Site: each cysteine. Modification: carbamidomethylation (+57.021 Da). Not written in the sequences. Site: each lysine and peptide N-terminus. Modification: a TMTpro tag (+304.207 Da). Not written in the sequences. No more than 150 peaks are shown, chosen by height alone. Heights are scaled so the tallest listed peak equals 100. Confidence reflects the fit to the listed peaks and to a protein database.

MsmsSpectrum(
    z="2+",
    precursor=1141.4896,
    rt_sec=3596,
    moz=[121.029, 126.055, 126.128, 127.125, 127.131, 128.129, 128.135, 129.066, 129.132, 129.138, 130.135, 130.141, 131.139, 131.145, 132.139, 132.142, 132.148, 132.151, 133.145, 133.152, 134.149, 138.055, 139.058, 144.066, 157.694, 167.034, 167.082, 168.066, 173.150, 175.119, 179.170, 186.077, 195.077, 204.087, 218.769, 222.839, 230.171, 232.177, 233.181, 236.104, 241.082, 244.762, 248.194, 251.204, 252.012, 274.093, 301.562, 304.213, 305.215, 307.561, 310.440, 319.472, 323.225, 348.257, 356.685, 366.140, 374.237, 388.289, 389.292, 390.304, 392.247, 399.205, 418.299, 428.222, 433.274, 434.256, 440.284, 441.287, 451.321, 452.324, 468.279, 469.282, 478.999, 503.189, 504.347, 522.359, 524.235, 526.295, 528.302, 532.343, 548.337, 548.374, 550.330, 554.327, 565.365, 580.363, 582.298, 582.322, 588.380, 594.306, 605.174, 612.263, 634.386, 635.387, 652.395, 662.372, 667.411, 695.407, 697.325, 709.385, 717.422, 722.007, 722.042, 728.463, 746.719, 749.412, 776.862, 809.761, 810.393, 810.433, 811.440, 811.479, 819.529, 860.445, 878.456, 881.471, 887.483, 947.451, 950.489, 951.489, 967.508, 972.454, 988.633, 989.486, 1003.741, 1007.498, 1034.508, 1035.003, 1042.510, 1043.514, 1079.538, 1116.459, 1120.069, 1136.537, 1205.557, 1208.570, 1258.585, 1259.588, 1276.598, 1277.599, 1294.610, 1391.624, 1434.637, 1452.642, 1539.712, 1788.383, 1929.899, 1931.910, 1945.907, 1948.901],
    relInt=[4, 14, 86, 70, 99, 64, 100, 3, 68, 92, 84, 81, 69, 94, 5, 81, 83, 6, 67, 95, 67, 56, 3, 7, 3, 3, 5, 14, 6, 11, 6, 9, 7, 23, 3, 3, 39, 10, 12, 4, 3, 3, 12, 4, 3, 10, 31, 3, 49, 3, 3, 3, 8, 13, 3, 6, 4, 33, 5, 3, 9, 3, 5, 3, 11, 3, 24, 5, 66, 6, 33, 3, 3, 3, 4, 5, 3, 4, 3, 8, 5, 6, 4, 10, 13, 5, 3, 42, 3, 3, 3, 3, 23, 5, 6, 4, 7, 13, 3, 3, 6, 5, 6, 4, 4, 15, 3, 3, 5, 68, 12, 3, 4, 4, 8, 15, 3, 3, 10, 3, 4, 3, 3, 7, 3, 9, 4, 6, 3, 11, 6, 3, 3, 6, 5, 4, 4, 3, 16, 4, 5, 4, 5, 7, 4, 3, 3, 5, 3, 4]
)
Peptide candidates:
* YNLDAS(+79.97)EEEDS(+79.97)NK (0.99)
Chemical formula: C77[13C]14H144N18[15N]4O41P2
Theoretical neutral mass: 2280.9686 Da
Precursor error: -1.7 ppm
Explained intensity: 72%
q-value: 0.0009
Precursor neutral mass: 2280.965 Da
Order taken from the database: S6-S11
Peak assignments: y1 = 451.32 | y2 = 565.37 | b1 = 468.28 | b2 = 582.32 | b3 = 695.41 | b4 = 810.43 | b5 = 881.47 | y2-NH3 = 548.34 | y3-H3PO4 = 634.39 | y4-H3PO4 = 749.41 | y5-H3PO4 = 878.46 | y6-H3PO4 = 1007.50 | y7-H3PO4 = 1136.54 | b6-H3PO4 = 950.49 | b7-H3PO4 = 1079.54 | b8-H3PO4 = 1208.57 | b10-H3PO4 = 1452.64 | a1 = 440.28 | a2 = 554.33 | a3 = 667.41 | whole tag = 305.22 | tag reporter = 126.13 | tag reporter = 127.13 | tag reporter = 127.13 | tag reporter = 128.13 | tag reporter = 128.14 | tag reporter = 129.13 | tag reporter = 129.14 | tag reporter = 130.14 | tag reporter = 130.14 | tag reporter = 131.14 | tag reporter = 131.15 | tag reporter = 132.14 | tag reporter = 132.14 | tag reporter = 132.15 | tag reporter = 132.15 | tag reporter = 133.15 | tag reporter = 133.15 | tag reporter = 134.15 | a1 iso1 = 441.29 | y1 iso1 = 452.32 | b1 iso1 = 469.28 | y3-H3PO4 iso1 = 635.39 | b4 iso1 = 811.44 | b6-H3PO4 iso1 = 951.49

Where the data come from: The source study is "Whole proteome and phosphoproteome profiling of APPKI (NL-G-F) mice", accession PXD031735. The sample material stems from Mus musculus. Conditions of this sample: material: brain. The digest was prepared with trypsin. The spectra come from Q Exactive HF, and fragmentation was by HCD.